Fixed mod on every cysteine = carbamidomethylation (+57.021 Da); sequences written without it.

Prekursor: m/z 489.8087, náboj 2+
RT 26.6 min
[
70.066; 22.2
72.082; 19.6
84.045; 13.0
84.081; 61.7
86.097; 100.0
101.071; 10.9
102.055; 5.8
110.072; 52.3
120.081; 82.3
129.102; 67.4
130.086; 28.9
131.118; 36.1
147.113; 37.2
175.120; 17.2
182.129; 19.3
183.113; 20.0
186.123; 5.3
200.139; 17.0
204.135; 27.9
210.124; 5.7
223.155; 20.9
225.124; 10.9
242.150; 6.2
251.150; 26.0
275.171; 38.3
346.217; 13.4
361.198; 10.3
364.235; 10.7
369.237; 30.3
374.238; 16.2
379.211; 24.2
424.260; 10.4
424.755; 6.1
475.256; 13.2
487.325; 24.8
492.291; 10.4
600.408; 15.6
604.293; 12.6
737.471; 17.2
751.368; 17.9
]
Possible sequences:
* LQHIIVAGK - 0.99
Modified residues: none
Chemical formula: C45H79N13O11
Monoisotopic mass: 977.6022 Da
Intensity explained: 70%
Bond coverage: 7 of 8
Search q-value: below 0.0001
Protein: Chloride intracellular channel (DPMN_043868, A0A9D4D3I0)
Protein positions: 195-203
Order taken from the database: L1-Q2
Explained peaks: y1 (147.113) | y2 (204.135) | y3 (275.171) | y4 (374.238) | y5 (487.325) | y6 (600.408) | y7 (737.471) | y7^2+ (369.237) | b2 (242.150) | b3 (379.211) | b4 (492.291) | y1-H2O (129.102) | y1-NH3 (130.086) | y2-H2O (186.123) | y8-NH3^2+ (424.755) | b2-NH3 (225.124) | b3-H2O (361.198) | int(HI-CO) (223.155) | int(HI) (251.150) | int(HII) (364.235) | Imm-V (72.082) | Imm-Q-NH3 (84.045) | Imm-K-NH3 (84.081) | Imm-L/I (86.097) | Imm-Q (101.071) | Imm-H (110.072)

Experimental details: Source species: Dreissena polymorpha. The peptides come from proteins digested with trypsin. Tandem mass spectra were obtained on Q Exactive HF.